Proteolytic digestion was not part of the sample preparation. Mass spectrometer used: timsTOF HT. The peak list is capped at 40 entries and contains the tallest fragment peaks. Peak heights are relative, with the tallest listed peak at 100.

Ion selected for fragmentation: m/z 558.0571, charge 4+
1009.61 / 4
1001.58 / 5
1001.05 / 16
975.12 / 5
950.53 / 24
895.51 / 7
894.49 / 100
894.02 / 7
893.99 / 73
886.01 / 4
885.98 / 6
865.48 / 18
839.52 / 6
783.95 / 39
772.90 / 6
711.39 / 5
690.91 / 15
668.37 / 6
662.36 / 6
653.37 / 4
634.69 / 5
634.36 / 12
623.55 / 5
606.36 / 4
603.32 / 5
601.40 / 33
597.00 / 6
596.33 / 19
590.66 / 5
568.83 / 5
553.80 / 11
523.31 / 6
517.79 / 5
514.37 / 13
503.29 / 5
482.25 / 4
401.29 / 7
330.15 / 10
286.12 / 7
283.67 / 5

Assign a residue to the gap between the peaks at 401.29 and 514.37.
The separation is 113.08, consistent with leucine or isoleucine (L/I) at residue mass 113.08.

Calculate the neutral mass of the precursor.
2228.199 Da, from (m/z − 1.00728) × 4.

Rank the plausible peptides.
PMTLGYWNTRGLTHSIRLL
Conf.: firm, 99%

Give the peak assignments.
330.15: b3, 401.29: y3, 482.25: b5-H2O, 514.37: y4, 553.80: p-NH3++++, 596.33: y15+++, 601.40: y5, 690.91: y12++, 711.39: y18+++, 783.95: y13++, 839.52: y7, 865.48: y14++, 893.99: y15++, 894.49: y15++ M+1, 950.53: y16++, 1001.05: y17++, 1009.61: y9

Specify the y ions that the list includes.
y3, y4, y5, y7, y9, y12, y13, y14, y15, y16, y17 and y18.

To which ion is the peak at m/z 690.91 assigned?
At m/z 690.91: y12++, corresponding to the last 12 residues (NTRGLTHSIRLL), charge 2+.

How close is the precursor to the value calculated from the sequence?
theoretical_mz=558.0545; error=+4.7 ppm.